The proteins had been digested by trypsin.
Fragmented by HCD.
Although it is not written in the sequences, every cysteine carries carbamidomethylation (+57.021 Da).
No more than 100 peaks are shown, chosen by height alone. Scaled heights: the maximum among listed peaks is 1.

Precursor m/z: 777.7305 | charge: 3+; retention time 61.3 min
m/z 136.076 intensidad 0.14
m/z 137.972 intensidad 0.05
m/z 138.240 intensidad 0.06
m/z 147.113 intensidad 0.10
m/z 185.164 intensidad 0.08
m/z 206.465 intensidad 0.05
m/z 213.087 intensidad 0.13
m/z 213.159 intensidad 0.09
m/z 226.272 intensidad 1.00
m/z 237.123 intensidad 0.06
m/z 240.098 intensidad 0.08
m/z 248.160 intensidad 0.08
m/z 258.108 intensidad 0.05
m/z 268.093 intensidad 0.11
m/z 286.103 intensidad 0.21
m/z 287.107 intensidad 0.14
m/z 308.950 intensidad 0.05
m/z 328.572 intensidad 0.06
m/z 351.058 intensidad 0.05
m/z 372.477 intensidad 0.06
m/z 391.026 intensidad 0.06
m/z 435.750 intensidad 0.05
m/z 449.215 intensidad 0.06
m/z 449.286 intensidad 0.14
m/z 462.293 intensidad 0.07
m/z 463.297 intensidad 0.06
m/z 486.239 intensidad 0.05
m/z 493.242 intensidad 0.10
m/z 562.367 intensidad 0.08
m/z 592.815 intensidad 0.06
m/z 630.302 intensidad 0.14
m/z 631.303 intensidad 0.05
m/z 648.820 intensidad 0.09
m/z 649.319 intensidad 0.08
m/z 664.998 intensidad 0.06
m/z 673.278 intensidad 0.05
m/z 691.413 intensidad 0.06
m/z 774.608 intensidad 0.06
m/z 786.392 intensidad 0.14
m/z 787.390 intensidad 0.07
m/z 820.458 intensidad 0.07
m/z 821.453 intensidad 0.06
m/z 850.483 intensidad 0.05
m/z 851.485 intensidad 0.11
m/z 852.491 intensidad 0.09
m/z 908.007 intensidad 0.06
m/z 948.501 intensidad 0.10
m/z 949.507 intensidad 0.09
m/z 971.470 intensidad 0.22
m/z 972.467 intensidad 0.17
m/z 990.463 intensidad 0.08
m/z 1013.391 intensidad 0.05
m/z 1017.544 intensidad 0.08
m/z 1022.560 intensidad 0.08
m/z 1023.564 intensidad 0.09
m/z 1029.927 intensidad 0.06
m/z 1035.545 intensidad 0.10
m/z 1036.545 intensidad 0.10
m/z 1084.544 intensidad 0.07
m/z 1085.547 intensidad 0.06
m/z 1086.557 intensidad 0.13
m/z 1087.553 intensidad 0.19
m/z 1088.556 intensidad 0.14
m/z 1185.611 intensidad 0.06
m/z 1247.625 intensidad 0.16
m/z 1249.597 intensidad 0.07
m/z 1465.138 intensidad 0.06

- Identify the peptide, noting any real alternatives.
  VLVHIEEQSPDIGQGVHGMGTK (0.99)

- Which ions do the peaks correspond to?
  y1 = 147.113, a2 = 185.164, b2 = 213.159, y2 = 248.160, y9-NH3^2+ = 449.215, b4 = 449.286, y10^2+ = 486.239, y5 = 493.242, b5 = 562.367, y6 = 630.302, y6 iso1 = 631.303, y13^2+ = 648.820, y13^2+ iso1 = 649.319, b6 = 691.413, y8 = 786.392, y8 iso1 = 787.390, b7 = 820.458, y10 = 971.470, y10 iso1 = 972.467, b9 = 1035.545, b9 iso1 = 1036.545, y11 = 1084.544, y11 iso1 = 1085.547, b11 = 1247.625

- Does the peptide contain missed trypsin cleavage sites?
  There are none.

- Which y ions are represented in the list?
  y1, y2, y5, y6, y8, y10, y11 and y13.

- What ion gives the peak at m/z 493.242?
  Peak m/z 493.242 -> y5: the last 5 residues (GMGTK), charge 1+.

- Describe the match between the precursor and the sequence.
  The m/z should be 777.7302 in theory, so the error is +0.3 ppm.